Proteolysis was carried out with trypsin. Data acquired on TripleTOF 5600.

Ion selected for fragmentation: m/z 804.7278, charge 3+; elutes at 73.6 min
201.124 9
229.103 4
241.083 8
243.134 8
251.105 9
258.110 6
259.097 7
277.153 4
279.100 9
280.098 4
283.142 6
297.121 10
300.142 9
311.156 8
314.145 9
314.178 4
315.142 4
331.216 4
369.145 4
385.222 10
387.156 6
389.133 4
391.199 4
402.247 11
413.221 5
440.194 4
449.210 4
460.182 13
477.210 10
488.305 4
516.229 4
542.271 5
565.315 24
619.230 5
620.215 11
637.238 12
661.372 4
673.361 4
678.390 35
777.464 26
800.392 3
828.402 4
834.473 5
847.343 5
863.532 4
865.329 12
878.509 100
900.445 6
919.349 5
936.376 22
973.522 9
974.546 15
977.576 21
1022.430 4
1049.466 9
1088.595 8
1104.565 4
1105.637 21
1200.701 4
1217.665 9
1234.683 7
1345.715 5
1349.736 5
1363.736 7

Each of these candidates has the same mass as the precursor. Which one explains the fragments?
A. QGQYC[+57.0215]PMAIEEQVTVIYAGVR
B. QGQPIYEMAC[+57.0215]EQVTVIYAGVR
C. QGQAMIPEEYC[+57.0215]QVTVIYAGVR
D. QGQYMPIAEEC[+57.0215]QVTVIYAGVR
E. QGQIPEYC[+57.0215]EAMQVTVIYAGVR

Result: A, QGQYC[+57.0215]PMAIEEQVTVIYAGVR.

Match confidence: confident, 99%
Labelled peaks: 201.124 = internal VT, 229.103 = internal PM, 243.134 = internal IE, 258.110 = internal EQ, 277.153 = internal IY, 297.121 = b3-17, 314.145 = b3, 314.178 = y3-17, 385.222 = y4-17, 389.133 = internal C[+57.0215]PM, 391.199 = internal YAGV, 402.247 = y4, 413.221 = internal PMAI, 460.182 = b4-17, 477.210 = b4, 565.315 = y5, 619.230 = b5-18, 620.215 = b5-17, 637.238 = b5, 661.372 = y6-17, 673.361 = y12-18(2+), 678.390 = y6, 777.464 = y7, 865.329 = b7, 878.509 = y8, 919.349 = b8-17, 936.376 = b8, 977.576 = y9, 1049.466 = b9, 1088.595 = y10-17, 1105.637 = y10, 1217.665 = y11-17, 1234.683 = y11, 1345.715 = y12-18, 1363.736 = y12